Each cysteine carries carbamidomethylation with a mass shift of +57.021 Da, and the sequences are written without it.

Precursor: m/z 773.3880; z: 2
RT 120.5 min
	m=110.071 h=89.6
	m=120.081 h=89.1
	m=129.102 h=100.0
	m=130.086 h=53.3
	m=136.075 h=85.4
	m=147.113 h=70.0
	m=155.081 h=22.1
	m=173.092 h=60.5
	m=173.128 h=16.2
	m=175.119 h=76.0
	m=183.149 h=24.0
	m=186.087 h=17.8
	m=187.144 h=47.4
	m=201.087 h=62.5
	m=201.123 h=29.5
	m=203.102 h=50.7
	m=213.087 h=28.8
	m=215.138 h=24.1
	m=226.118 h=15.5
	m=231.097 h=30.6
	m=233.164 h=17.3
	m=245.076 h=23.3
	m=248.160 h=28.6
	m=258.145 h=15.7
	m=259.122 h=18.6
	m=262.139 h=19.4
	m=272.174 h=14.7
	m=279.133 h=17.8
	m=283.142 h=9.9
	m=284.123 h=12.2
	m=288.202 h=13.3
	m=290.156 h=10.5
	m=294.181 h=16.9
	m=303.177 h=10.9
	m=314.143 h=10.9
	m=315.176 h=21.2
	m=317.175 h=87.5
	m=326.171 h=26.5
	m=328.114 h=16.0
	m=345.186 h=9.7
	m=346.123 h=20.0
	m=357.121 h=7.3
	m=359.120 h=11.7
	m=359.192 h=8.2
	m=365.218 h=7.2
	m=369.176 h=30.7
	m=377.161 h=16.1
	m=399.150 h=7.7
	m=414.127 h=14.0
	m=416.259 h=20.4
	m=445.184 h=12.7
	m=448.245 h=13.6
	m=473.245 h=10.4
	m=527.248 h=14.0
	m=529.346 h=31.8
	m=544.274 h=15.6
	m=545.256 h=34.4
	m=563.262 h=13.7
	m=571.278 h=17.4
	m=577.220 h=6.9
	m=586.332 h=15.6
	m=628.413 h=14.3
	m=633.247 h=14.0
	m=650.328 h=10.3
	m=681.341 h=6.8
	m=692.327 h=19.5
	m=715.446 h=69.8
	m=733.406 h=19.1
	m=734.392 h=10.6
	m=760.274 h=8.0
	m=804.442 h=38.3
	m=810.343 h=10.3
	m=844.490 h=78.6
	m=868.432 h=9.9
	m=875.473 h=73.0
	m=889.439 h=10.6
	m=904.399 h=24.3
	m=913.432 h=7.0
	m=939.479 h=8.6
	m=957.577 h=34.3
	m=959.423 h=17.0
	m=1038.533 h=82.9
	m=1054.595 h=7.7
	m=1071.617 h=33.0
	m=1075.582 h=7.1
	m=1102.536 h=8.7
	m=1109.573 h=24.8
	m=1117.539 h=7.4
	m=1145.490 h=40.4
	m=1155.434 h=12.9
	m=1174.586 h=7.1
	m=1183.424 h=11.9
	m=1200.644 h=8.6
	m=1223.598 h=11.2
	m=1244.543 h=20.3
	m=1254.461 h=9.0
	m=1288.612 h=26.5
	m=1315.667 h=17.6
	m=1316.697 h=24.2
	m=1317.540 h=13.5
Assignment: TEDENLESVLLQR [99%]
Formula: C64H108N18O26
Calculated mass: 1544.7682 Da
Share of listed intensity explained: 22%
Cleavages seen: 11 of 12
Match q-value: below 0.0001
Residues whose order the peaks leave open: T1-E2
Fragment ions: 175.119 y1, 303.177 y2, 416.259 y3, 529.346 y4, 628.413 y5, 715.446 y6, 844.490 y7, 957.577 y8, 1071.617 y9, 1200.644 y10, 1315.667 y11, 231.097 b2, 346.123 b3, 1054.595 y9-NH3, 213.087 b2-H2O, 328.114 b3-H2O, 203.102 a2, 359.120 DEN internal

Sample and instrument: The biological material was derived from Schistosoma mansoni. The sample: material: male posterior third (back end); time: adult, 45 days after mouse infection; sex: male. The protease used was trypsin.